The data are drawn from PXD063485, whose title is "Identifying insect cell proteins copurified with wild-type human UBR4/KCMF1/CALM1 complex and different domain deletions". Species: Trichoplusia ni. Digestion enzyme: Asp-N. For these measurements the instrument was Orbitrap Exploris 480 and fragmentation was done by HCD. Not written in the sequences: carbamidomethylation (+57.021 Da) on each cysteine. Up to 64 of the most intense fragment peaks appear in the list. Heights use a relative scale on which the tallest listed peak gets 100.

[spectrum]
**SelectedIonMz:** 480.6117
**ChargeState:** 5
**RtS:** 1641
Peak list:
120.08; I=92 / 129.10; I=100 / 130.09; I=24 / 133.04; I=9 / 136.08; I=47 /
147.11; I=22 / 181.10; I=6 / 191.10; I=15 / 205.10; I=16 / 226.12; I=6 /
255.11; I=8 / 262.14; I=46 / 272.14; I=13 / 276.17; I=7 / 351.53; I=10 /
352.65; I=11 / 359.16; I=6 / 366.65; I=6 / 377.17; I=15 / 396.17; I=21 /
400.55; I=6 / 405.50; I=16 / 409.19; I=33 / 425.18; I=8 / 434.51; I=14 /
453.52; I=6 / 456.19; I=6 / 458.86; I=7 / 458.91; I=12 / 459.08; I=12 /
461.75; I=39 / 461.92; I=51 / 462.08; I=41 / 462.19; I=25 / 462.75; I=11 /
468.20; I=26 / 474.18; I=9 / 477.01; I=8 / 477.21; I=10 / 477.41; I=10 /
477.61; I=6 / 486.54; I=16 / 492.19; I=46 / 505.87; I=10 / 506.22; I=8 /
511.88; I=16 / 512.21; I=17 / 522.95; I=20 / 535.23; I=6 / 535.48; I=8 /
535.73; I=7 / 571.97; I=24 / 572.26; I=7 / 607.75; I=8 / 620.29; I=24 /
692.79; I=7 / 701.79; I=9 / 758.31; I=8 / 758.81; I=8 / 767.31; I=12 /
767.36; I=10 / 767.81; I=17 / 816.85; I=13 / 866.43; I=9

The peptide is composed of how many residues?
Peptide length = 19 residues.

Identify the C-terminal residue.
Lysine [K].

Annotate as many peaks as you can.
147.11  y1 +K
262.14  y2 +D
377.17  y3 +D
492.19  y4 +D
620.29  y5 +K
767.36  y6 +F
866.43  y7 +V
272.14  b2 +DR
409.19  b3 +H
205.10  b3++
572.26  b4 +Y
366.65  b5++ +C
607.75  b9++
405.50  b9+++
434.51  b10+++ +S
701.79  b11++ +T
468.20  b11+++
767.31  b12++ +M
511.88  b12+++
816.85  b13++ +V
129.10  y1-H2O
130.09  y1-NH3
359.16  y3-H2O
474.18  y4-H2O
255.11  b2-NH3
692.79  b11-H2O++
758.31  b12-H2O++
477.01  precursor-H2O^5
477.21  precursor-NH3^5
276.17  int. FK
120.08  imm(F)
133.04  imm(C(cam))
136.08  imm(Y)
477.41  precursor-NH3^5 isotope
477.61  precursor-NH3^5 2nd isotope
512.21  b12+++ isotope
758.81  b12-H2O++ isotope
767.81  b12++ isotope

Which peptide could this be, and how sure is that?
DRHYCGKCHSTMVFKDDDK
Estimated confidence: 99%
Other contenders: nothing close

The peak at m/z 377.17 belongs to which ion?
It is y3 at m/z 377.17: the last 3 residues (DDK), charge 1+.

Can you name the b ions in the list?
b2, b3, b4, b5, b9, b10, b11, b12 and b13.

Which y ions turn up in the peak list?
y1, y2, y3, y4, y5, y6 and y7.

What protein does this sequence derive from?
Ubiquitin-ribosomal protein eS31 fusion protein (LOC113500265, A0A7E5W8H3), residues 137 to 155; number of other genes with the same peptide: 1.